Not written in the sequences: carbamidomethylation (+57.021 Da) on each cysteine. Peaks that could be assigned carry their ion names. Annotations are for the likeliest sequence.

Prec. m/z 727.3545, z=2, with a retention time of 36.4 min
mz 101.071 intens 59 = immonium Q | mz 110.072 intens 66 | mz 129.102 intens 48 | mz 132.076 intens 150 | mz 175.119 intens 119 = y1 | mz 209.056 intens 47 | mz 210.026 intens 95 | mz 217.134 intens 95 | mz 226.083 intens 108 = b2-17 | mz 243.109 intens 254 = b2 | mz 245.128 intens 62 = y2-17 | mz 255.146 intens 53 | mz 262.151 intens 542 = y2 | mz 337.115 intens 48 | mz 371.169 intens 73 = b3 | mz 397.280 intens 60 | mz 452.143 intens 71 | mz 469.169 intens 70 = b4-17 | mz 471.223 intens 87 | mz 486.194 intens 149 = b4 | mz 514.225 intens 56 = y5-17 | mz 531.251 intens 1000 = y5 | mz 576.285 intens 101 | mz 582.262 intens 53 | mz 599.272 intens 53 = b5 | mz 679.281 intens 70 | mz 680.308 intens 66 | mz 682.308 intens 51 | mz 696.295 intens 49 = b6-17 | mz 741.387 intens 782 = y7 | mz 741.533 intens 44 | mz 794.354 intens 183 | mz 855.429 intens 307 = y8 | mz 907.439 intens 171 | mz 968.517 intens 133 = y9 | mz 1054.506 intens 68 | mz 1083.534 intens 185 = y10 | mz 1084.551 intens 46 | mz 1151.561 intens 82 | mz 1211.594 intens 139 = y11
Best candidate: NQQDLNPLPGDSR - 0.50 or NQQDLNPIPGDSR - 0.50
Measured neutral mass: 1452.694 Da

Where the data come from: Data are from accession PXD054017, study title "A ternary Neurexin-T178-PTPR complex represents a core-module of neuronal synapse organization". Organisms in this study: Mus musculus and Rattus norvegicus. The proteins were cleaved with trypsin.